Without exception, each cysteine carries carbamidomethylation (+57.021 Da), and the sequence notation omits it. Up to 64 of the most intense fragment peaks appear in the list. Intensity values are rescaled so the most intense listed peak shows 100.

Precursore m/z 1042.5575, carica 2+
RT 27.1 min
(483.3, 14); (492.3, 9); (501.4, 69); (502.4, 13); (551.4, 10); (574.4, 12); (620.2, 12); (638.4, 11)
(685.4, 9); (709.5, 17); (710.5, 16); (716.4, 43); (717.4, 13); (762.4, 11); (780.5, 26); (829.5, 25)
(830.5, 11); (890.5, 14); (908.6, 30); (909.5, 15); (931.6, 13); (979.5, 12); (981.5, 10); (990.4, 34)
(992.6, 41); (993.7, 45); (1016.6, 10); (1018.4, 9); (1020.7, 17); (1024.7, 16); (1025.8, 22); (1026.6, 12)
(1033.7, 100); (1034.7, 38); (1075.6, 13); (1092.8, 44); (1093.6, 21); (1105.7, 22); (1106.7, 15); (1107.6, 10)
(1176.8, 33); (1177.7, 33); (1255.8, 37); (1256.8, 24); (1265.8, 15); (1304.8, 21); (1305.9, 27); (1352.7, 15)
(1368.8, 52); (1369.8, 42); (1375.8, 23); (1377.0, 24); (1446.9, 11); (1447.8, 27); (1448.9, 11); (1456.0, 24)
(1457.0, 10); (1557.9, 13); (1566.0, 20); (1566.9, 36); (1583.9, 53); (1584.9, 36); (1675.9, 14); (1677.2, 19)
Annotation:
| m/z | ion |
|---|---|
| 492.3 | b5-H2O |
| 501.4 | y5 |
| 502.4 | y5 isotope |
| 638.4 | b6 |
| 709.5 | b7 |
| 716.4 | y7 |
| 717.4 | y7 isotope |
| 762.4 | b8-H2O |
| 780.5 | b8 |
| 829.5 | y8 |
| 830.5 | y8 isotope |
| 890.5 | b9-H2O |
| 908.6 | b9 |
| 909.5 | b9 isotope |
| 979.5 | b10 |
| 992.6 | y9 |
| 1033.7 | precursor-H2O^2 |
| 1075.6 | b11-NH3 |
| 1092.8 | b11 |
| 1093.6 | b11 isotope |
| 1105.7 | y10 |
| 1106.7 | y10 isotope |
| 1176.8 | y11 |
| 1255.8 | b12 |
| 1256.8 | b12 isotope |
| 1304.8 | y12 |
| 1368.8 | b13 |
| 1369.8 | b13 isotope |
| 1375.8 | y13 |
| 1377.0 | y13 isotope |
| 1446.9 | y14 |
| 1456.0 | b14 |
| 1457.0 | b14 isotope |
| 1557.9 | y15-NH3 |
| 1566.0 | b15-H2O |
| 1583.9 | b15 |
| 1584.9 | b15 isotope |
| 1675.9 | y16 |
Leading candidate: HGTITQAAQALYISQPAVSK, almost certain
PTMs: none | Formula: C92H150N26O29 | Monoisotopic mass: 2083.1062 Da | Precursor error: -2.8 ppm | Explained intensity: 67% | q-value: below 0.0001 | Order not fixed by the main ion series: H1-I4, T5-Q6, P16-K20

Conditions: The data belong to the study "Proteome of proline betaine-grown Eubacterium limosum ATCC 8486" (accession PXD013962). This sample is of Eubacterium limosum origin. Sample details: strain: ATCC 8486; material: cells; medium: defined medium with 50 mM proline betaine; treatment: growth substrate proline betaine. The protease here was trypsin. Measurements were performed with Orbitrap Fusion as the instrument. Fragment m/z values are accurate only to about 0.5.